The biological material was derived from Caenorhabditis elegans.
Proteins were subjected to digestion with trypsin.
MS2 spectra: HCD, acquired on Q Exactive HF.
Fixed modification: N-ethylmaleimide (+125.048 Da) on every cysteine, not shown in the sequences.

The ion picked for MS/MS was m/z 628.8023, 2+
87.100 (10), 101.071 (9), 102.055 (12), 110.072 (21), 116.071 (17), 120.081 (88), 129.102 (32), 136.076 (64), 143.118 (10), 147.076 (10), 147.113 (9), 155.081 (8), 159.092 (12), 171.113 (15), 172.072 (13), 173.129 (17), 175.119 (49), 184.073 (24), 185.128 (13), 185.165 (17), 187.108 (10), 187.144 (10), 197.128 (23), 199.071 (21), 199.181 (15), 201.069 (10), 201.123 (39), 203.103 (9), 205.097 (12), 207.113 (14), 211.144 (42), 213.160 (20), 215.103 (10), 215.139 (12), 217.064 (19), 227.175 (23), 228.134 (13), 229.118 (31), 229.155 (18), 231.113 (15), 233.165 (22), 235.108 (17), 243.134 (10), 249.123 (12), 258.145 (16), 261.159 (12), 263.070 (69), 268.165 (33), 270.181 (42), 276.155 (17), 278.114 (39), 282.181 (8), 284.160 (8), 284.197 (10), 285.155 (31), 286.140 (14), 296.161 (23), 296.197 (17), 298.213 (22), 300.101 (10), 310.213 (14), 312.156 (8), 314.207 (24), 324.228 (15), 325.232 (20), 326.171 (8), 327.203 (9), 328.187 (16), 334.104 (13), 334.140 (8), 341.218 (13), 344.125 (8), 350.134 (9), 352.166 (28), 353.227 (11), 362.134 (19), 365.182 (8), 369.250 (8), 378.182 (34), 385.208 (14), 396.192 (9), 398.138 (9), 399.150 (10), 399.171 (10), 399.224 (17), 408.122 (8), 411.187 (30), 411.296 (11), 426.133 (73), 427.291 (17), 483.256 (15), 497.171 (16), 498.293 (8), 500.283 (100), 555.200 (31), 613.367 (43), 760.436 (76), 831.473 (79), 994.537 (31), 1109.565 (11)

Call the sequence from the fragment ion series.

The precursor ion (m/z 628.8023, charge 2+) has a neutral mass of 1255.590 Da.

Here is the y series, read from the C-terminus and starting from water plus a proton (19.018):
y1 175.119: +156.101 = R
y? 500.283: +325.164 = a gap, left open
y? 613.367: +113.084 = L/I
y? 760.436: +147.069 = F
y? 831.473: +71.037 = A
y? 994.537: +163.064 = Y
y? 1109.565: +115.028 = D
From the last y ion up to MH+: 147.03 = M(+15.99)

b ladder as read from the N-terminus, with a proton (1.007) as the base:
b2 263.070: +262.063 = tentatively D + M(+15.99), or M + M, order unknown
b3 426.133: +163.063 = Y
b4 497.171: +71.038 = A

These singly charged ions give only part of the sequence: M(ox)DYAFL[gap 325.164]R. Any L could be I.

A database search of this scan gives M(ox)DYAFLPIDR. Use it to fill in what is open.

PID accounts for the 325.164 gap (calc. 325.164).
Peptide mass: 1255.591 Da (calculated).

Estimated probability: 99%
Matched peaks: {"imm. F": 120.081, "imm. Y": 136.076, "y1": 175.119, "b2-CH4SO": 199.071, "b2": 263.070, "LPI internal": 324.228, "PID internal": 326.171, "DYA internal": 350.134, "b3-CH4SO": 362.134, "a3": 398.138, "b3-H2O": 408.122, "b3": 426.133, "y4-NH3": 483.256, "b4": 497.171, "y4": 500.283, "y5": 613.367, "y6": 760.436, "y7": 831.473, "y8": 994.537, "y9": 1109.565}